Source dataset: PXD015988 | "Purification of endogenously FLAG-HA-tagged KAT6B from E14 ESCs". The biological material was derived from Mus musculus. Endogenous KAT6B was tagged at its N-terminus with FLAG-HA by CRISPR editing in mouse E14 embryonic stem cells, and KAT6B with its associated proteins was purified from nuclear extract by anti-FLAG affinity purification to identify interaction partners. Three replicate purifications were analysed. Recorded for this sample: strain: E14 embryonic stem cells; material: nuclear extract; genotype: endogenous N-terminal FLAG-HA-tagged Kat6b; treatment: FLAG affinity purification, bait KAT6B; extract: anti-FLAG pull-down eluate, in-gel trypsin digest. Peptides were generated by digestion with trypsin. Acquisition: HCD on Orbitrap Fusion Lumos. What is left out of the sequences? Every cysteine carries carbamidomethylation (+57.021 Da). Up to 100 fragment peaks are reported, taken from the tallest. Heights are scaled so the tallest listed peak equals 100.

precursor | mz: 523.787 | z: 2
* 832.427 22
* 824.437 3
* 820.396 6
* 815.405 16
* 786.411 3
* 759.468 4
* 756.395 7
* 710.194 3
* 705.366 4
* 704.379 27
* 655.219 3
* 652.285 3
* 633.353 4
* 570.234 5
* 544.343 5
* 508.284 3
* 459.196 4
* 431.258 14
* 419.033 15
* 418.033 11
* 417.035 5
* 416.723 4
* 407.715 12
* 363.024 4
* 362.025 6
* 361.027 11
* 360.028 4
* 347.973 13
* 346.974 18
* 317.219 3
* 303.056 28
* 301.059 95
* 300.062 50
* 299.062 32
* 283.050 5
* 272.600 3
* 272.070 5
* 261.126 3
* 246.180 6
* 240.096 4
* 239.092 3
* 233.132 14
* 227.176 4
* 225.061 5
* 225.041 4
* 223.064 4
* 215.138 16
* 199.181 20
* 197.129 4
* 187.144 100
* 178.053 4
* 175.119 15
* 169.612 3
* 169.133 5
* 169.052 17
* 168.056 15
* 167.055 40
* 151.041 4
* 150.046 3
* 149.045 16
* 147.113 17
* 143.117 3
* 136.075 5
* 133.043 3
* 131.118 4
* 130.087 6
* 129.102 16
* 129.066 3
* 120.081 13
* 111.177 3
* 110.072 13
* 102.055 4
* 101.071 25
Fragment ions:
  147.113 y1 +K
  246.180 y2 +V
  317.219 y3 +A
  431.258 y4 +N
  544.343 y5 +L
  704.379 y6 +C
  832.427 y7 +Q
  416.723 y7++
  215.138 b2 +TL
  129.102 y1-H2O
  130.087 y1-NH3
  815.405 y7-NH3
  197.129 b2-H2O
  187.144 a2
  101.071 immonium Q
  133.043 immonium C(cam)
ID: TLQCLNAVK (confidence 99%)
Molecular formula: C44H79N13O14S
Intensity explained: 32%
Backbone bonds with an ion: 7 of 8
Protein match: Nucleoporin NUP188 (Nup188, Q6ZQH8)
Residues the ladder does not order: T1-L2